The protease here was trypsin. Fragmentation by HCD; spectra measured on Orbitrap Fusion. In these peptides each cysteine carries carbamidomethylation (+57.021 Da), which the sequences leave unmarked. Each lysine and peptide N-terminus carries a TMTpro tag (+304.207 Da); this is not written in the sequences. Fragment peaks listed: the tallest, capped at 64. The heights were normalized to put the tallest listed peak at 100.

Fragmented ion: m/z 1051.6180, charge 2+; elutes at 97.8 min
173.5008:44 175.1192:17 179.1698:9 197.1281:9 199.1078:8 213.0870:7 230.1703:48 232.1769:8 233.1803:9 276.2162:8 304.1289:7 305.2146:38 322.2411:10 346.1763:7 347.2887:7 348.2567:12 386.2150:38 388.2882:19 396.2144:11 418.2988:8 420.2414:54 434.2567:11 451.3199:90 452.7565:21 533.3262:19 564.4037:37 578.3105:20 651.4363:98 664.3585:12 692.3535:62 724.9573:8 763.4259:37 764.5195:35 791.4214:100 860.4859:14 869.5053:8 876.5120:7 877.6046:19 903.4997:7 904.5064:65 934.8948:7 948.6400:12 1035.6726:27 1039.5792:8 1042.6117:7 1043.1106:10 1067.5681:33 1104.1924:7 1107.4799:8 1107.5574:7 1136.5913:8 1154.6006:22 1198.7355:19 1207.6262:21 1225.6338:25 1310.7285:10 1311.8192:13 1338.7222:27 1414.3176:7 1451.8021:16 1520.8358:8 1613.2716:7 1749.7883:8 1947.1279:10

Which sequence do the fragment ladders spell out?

The neutral mass of the precursor (m/z 1051.6180, 2+) is 2101.221 Da.

For the y series, read from the C-terminus and start from water plus a proton (19.018):
y1 451.3199: +432.3021 = K(+304.21)
y2 564.4037: +113.0838 = L/I
y3 651.4363: +87.0326 = S
y4 764.5195: +113.0832 = L/I
y5 877.6046: +113.0851 = L/I
y6 948.6400: +71.0354 = A
y7 1035.6726: +87.0326 = S
y8 1198.7355: +163.0629 = Y
y9 1311.8192: +113.0837 = L/I
Interval from the last y ion to the full peptide (MH+): 790.41 = residues left unassigned

Here is the b series, read from the N-terminus and starting from a proton (1.007):
b1 420.2414: +419.2341 = D with the terminal +304.21
b3 578.3105: +158.0691 = a gap, perhaps A + S, or G + T
b4 692.3535: +114.0430 = N
b5 791.4214: +99.0679 = V
b6 904.5064: +113.0850 = L/I
b7 1067.5681: +163.0617 = Y
b8 1154.6006: +87.0325 = S
b9 1225.6338: +71.0332 = A
b10 1338.7222: +113.0884 = L/I
b11 1451.8021: +113.0799 = L/I
Spacing between the final b ion and MH+ minus water: 632.42 = residues left unassigned

What the steps support is D<158.0691>NVLYSALLSLK; they leave the rest open. I and L are not distinguished.

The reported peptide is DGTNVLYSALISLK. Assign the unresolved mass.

Gap 158.0691 -> GT (158.069)
Its calculated mass is 2101.228 Da, and the precursor gives 2101.221.

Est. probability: 99%
Peaks accounted for: 305.2146 [whole tag] | 420.2414 [b1] | 451.3199 [y1] | 564.4037 [y2] | 578.3105 [b3] | 651.4363 [y3] | 664.3585 [a4] | 692.3535 [b4] | 763.4259 [a5] | 764.5195 [y4] | 791.4214 [b5] | 876.5120 [a6] | 877.6046 [y5] | 904.5064 [b6] | 948.6400 [y6] | 1035.6726 [y7] | 1039.5792 [a7] | 1042.6117 [parent-H2O^2] | 1043.1106 [parent-NH3^2] | 1067.5681 [b7] | 1136.5913 [b8-H2O] | 1154.6006 [b8] | 1198.7355 [y8] | 1207.6262 [b9-H2O] | 1225.6338 [b9] | 1310.7285 [a10] | 1311.8192 [y9] | 1338.7222 [b10] | 1451.8021 [b11] | 1520.8358 [b12-H2O]